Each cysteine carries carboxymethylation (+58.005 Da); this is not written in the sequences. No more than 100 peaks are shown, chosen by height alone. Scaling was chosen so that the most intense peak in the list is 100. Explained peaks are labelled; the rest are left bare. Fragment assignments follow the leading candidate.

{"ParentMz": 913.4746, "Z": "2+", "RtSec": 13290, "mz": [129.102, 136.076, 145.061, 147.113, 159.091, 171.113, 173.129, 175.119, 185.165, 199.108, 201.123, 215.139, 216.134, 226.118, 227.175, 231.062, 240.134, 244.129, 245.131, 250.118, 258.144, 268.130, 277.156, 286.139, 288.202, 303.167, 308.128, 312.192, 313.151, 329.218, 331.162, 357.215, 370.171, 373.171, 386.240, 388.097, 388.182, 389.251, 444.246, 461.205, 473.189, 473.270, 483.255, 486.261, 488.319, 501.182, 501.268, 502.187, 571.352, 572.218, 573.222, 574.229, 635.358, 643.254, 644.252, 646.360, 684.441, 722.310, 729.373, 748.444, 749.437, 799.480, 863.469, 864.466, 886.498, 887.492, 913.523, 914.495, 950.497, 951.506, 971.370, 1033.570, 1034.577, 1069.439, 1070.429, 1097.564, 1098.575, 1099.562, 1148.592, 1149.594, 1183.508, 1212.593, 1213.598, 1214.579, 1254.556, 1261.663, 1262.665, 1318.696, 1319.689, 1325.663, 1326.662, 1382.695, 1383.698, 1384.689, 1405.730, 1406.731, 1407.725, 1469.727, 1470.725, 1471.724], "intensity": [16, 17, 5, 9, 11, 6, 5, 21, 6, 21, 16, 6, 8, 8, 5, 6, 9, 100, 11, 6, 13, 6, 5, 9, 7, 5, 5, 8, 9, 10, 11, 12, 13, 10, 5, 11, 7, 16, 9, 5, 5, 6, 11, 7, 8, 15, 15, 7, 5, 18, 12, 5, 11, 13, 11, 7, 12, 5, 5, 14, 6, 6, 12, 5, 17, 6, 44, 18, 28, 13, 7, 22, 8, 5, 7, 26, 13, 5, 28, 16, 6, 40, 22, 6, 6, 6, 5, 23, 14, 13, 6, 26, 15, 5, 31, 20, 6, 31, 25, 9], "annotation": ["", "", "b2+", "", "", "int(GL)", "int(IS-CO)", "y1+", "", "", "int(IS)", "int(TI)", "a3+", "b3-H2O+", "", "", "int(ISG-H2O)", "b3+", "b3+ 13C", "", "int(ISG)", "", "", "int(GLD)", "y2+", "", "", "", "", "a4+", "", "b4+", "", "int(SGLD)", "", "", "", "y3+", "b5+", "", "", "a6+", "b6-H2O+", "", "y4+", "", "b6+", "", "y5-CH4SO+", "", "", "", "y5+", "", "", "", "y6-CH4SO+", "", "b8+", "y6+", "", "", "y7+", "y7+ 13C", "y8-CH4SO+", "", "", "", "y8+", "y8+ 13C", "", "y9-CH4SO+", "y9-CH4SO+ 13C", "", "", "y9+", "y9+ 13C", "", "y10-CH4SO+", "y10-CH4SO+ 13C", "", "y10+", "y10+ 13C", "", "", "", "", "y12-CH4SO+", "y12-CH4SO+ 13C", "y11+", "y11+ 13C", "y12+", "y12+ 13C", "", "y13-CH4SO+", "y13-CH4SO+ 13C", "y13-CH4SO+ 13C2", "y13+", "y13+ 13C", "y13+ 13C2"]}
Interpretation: SGVISGLDFSDIM(ox)VTIR - very high
Molecular formula: C79H132N20O27S
Calculated mass: 1824.9292 Da
Intensity explained: 66%
Protein: Solute carrier family 25 member 12 (SLC25A12, A0A8I3WT12)
Location: 176-192
Taxon: Callithrix jacchus
Order taken from the database: S1-G2

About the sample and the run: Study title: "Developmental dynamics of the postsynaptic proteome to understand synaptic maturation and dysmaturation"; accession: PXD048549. The study's record names Callithrix jacchus and Mus musculus. Sample details: health: normal; time: adult; extract: postsynaptic density fraction. The protein sample was treated with trypsin for digestion. The measurements used Q Exactive HF-X as the mass spectrometer and HCD for fragmentation.